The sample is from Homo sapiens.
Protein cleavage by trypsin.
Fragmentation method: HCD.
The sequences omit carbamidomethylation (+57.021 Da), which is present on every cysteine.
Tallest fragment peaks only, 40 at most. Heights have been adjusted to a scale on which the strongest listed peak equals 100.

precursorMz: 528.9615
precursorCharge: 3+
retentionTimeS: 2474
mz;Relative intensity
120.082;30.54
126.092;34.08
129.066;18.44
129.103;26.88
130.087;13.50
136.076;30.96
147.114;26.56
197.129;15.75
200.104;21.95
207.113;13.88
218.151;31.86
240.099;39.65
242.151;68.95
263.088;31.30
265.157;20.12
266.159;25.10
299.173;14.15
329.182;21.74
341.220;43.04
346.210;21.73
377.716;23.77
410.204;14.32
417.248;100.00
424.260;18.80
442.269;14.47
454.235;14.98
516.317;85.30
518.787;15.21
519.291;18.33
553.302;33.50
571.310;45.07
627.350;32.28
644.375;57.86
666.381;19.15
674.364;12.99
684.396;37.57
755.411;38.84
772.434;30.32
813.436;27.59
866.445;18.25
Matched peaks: 129.10 y1-H2O, 130.09 y1-NH3, 147.11 y1, 200.10 internal AQ, 218.15 y2, 242.15 b2, 299.17 internal QVA, 329.18 y3-NH3, 341.22 b3, 346.21 y3, 417.25 y4, 424.26 b4-H2O, 442.27 b4, 516.32 y5, 553.30 b5-H2O, 571.31 b5, 627.35 y6-NH3, 644.38 y6, 666.38 b6-H2O, 684.40 b6, 755.41 y7-NH3, 772.43 y7, 813.44 b7
Peptide: (ac)-AKVTELEQQVAQAK (high)
Error: +6.8 ppm
Protein match: SH3 domain-binding protein 5-like (SH3BP5L, Q7L8J4)
Residues: 241-254
Observed mass: 1583.863 Da